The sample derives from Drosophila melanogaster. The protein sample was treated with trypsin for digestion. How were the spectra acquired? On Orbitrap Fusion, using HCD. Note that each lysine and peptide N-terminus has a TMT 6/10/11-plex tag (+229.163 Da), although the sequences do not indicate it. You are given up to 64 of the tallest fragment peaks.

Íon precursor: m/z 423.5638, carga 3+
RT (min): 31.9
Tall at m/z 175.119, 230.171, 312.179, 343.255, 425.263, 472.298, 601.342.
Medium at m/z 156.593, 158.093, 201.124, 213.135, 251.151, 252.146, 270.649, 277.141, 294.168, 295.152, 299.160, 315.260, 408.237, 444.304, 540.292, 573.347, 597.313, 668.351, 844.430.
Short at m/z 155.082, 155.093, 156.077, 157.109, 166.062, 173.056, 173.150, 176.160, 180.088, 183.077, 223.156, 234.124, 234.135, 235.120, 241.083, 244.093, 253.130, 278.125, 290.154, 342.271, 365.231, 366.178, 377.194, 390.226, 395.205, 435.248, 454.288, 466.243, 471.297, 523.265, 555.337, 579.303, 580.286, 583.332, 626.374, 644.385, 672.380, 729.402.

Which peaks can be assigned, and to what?
y1 +R 175.119, y2 +H 312.179, y2(2+) 156.593, y3 +L 425.263, y3(2+) 213.135, y4 +D 540.292, y4(2+) 270.649, y5 +G 597.313, y5(2+) 299.160, y6 +A 668.351, b1 +L 343.255, b2 +E 472.298, b3 +E 601.342, b4 +A 672.380, b5 +G 729.402, b6 +D 844.430, y1-H2O 157.109, y1-NH3 158.093, y2-H2O 294.168, y2-NH3 295.152, y3-NH3 408.237, y4-NH3 523.265, y5-H2O 579.303, y5-NH3 580.286, y5-H2O(2+) 290.154, b2-H2O 454.288, b3-H2O 583.332, a1 315.260, a2 444.304, a3 573.347, a4 644.385, int(GD) 173.056, int(LH-CO) 223.156, int(AGD) 244.093, int(LH) 251.151, int(DLH) 366.178, intact tag 230.171

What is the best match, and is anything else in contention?
LEEAGDLHR
Conf.: almost certain

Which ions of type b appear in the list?
b1, b2, b3, b4, b5 and b6.

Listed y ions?
y1, y2, y3, y4, y5 and y6.

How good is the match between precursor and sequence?
The computed m/z is 423.5647; the error is therefore -2.2 ppm.